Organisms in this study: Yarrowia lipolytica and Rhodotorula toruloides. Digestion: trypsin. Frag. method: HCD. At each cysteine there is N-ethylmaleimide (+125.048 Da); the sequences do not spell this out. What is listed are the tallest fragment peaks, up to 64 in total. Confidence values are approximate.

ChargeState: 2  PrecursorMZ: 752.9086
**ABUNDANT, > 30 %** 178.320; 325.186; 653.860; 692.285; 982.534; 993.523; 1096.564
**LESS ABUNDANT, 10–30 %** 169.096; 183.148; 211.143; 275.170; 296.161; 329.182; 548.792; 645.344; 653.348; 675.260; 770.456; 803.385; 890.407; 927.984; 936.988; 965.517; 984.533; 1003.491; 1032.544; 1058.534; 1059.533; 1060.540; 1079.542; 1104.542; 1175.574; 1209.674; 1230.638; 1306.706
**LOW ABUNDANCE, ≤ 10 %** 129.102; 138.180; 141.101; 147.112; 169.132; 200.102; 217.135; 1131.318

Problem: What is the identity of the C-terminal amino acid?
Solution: Lysine, written K.

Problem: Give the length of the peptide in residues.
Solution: 13 amino acid residues.

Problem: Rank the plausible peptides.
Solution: (+42.01)-GVPINPDRPIEQK (prob. 99%)

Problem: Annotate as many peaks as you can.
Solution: 129.102 [y_1-H2O] | 147.112 [y_1] | 275.170 [y_2] | 296.161 [b_3] | 325.186 [int PIN] | 548.792 [y_9++] | 645.344 [y_11-NH3++] | 653.860 [y_11++] | 770.456 [y_6] | 965.517 [y_8-NH3] | 982.534 [y_8] | 1079.542 [y_9-NH3] | 1096.564 [y_9] | 1209.674 [y_10] | 1230.638 [b_11] | 1306.706 [y_11]
Looks chimeric with: AGGGSATLSMAYAGYK, charge 2, m/z 752.86; its peaks: 890.407 [y_8] | 1003.491 [y_9] | 1104.542 [y_10] | 1175.574 [y_11]